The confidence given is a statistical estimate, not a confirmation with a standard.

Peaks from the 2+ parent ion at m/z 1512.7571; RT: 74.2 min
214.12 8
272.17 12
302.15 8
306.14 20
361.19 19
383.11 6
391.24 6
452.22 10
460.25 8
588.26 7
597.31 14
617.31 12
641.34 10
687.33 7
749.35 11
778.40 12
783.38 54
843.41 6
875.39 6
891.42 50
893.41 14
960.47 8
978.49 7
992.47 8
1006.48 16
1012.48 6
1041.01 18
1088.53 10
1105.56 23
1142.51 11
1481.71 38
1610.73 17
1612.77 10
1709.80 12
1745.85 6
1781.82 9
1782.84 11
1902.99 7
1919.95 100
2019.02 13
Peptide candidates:
* YAAISQDSGLVPIVEPEIMLDGEHGIDR: 0.90
Intensity explained: 61%
Assignments: 460.25 -> y4, 597.31 -> y5 +H, 783.38 -> y7 +GE, 1142.51 -> y10 +MLD, 1481.71 -> y13 +PEI, 1610.73 -> y14 +E, 1709.80 -> y15 +V, 1919.95 -> y17 +PI, 960.47 -> y17++, 2019.02 -> y18 +V, 306.14 -> b3 +YAA, 749.35 -> b7, 893.41 -> b9 +SG, 1006.48 -> b10 +L, 1105.56 -> b11 +V, 875.39 -> b9-H2O, 1088.53 -> b11-NH3, 978.49 -> a10

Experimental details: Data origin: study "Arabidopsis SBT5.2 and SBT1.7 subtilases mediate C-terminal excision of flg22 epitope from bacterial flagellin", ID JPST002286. Sample details: organism: Arabidopsis thaliana; strain: Columbia; material: leaf apoplastic fluid; genotype: wild type; extract: Lys-C/trypsin digest. The peptides come from proteins digested with trypsin. Mass spectrometer: Q Exactive. Fragmentation method: HCD.